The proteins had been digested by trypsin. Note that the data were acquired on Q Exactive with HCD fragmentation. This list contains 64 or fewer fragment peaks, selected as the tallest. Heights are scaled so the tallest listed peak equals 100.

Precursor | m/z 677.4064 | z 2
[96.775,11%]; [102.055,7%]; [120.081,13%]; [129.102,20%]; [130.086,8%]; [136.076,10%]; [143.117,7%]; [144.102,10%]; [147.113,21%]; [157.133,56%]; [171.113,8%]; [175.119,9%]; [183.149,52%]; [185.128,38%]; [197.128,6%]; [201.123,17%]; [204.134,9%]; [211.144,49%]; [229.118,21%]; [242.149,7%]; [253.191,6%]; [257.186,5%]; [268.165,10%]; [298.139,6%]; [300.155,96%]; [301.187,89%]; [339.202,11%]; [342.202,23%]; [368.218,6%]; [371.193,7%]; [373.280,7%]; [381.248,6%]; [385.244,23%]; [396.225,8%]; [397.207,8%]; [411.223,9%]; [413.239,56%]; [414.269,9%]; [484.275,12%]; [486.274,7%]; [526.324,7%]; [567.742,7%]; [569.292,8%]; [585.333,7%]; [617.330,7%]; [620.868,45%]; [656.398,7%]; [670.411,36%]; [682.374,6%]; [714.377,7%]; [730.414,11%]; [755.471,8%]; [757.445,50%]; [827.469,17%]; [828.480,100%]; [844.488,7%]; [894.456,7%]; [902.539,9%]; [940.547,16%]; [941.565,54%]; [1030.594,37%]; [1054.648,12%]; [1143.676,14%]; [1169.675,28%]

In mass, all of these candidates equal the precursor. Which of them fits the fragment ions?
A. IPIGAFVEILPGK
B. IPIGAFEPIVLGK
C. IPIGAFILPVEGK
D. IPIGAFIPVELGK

Answer: A
b and y ions with a match: 14 for A, 9 for B, 9 for C and 9 for D.

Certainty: 0.90
Ions assigned: 147.11 [y1] | 204.13 [y2] | 301.19 [y3] | 414.27 [y4] | 656.40 [y6] | 755.47 [y7] | 902.54 [y8] | 1030.59 [y10] | 1143.68 [y11] | 620.87 [y12²⁺] | 211.14 [b2] | 381.25 [b4] | 827.47 [b8] | 940.55 [b9] | 129.10 [y1-H2O] | 130.09 [y1-NH3] | 183.15 [a2] | 242.15 [internal IGA] | 268.17 [internal PIG] | 339.20 [internal PIGA] | 342.20 [internal VEI] | 486.27 [internal PIGAF] | 585.33 [internal PIGAFV] | 102.06 [immonium E] | 120.08 [immonium F]